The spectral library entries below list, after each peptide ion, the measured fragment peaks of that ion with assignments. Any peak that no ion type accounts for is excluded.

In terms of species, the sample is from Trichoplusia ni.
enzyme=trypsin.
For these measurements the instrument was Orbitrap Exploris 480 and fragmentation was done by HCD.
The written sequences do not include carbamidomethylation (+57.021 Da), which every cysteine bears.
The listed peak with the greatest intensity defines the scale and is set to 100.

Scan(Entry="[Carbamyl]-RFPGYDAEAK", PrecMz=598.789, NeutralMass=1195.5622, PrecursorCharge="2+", ions={129.10: (100, "y1-H2O"), 147.11: (95, "y1"), 779.35: (85, "b6"), 218.15: (73, "y2"), 979.43: (61, "b8"), 130.09: (58, "y1-NH3"), 850.38: (49, "b7"), 590.27: (46, "parent-NH3++"), 962.41: (31, "b8-NH3"), 762.32: (24, "b6-NH3"), 200.11: (23, "b1"), 418.23: (20, "y4"), 1050.47: (20, "b9"), 951.43: (19, "a8"), 1022.47: (16, "a9"), 329.18: (15, "y3-H2O"), 1033.44: (13, "b9-NH3"), 155.08: (10, "internal-PG"), 127.09: (9, "internal-PG-CO"), 347.19: (8, "y3"), 200.14: (8, "y2-H2O"), 501.26: (8, "b4"), 664.32: (8, "b5"), 390.18: (8, "b6++")})
Est. probability: 90%